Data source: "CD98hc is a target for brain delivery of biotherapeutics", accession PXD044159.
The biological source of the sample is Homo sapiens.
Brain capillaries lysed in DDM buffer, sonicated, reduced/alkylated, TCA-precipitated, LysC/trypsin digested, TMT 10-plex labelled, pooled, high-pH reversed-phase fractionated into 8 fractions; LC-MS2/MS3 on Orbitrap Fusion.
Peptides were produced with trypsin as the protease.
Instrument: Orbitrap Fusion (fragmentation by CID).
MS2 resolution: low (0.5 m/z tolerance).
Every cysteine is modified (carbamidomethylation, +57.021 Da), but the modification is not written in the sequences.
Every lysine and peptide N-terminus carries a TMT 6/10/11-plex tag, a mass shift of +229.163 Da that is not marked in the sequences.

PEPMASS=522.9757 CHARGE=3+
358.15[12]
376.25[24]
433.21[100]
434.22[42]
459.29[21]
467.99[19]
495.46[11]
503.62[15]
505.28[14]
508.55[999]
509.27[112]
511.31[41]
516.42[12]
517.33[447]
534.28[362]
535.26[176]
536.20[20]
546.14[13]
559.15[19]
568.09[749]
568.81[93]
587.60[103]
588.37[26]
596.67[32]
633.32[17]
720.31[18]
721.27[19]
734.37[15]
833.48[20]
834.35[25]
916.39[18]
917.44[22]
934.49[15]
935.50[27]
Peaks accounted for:
376.25  y1+
433.21  y2+
534.28  y3+
734.37  y5+
833.48  b5+
934.49  b6+
568.09  b8++
508.55  b7-H2O++
587.60  b9-H2O++
Likeliest peptide: EDFVLTVTGK (firm)
Formula: C66[13C]8H121N13[15N]2O21; Precursor error: -1.1 ppm; Backbone bonds with an ion: 5 of 9; Order not fixed by the main ion series: E1-L5